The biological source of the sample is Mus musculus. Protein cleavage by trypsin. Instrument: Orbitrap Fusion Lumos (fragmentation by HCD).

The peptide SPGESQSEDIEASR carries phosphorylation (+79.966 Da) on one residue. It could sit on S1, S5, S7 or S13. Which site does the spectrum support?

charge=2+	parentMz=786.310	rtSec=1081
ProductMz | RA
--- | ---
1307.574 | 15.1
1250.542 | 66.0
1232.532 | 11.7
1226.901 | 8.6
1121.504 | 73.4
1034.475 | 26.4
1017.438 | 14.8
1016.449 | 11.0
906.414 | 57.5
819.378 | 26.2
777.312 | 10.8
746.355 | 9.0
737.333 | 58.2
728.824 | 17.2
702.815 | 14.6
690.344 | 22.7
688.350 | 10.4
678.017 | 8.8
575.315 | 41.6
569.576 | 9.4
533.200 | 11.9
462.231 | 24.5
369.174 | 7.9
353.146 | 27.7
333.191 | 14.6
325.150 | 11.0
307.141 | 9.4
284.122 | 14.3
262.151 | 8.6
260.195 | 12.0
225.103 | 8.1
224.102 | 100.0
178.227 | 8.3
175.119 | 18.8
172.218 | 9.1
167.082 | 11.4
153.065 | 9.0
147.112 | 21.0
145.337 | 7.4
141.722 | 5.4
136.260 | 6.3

Site assignment: S1 (S(ph)PGESQSEDIEASR). A fit to y10+ at 1121.504, y11+ at 1250.542 and y12+ at 1307.574 is obtained with S1 and not with S5. Modification at S1 explains y8+ at 906.414, y10+ at 1121.504 and y11+ at 1250.542; modification at S7 does not. There is a fit between y8+ at 906.414, y10+ at 1121.504 and y11+ at 1250.542 and S1, and none between y8+ at 906.414, y10+ at 1121.504 and y11+ at 1250.542 and S13.

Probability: 90%
Labelled peaks: {"167.082": "b2-H3PO4+", "175.119": "y1+", "224.102": "b3-H3PO4+", "262.151": "y2+", "284.122": "int. PGE", "333.191": "y3+", "353.146": "b4-H3PO4+", "462.231": "y4+", "575.315": "y5+", "690.344": "y6+", "702.815": "y13++", "737.333": "precursor-H3PO4++", "777.312": "precursor-H2O++", "819.378": "y7+", "906.414": "y8+", "1017.438": "y9-NH3+", "1034.475": "y9+", "1121.504": "y10+", "1232.532": "y11-H2O+", "1250.542": "y11+", "1307.574": "y12+"}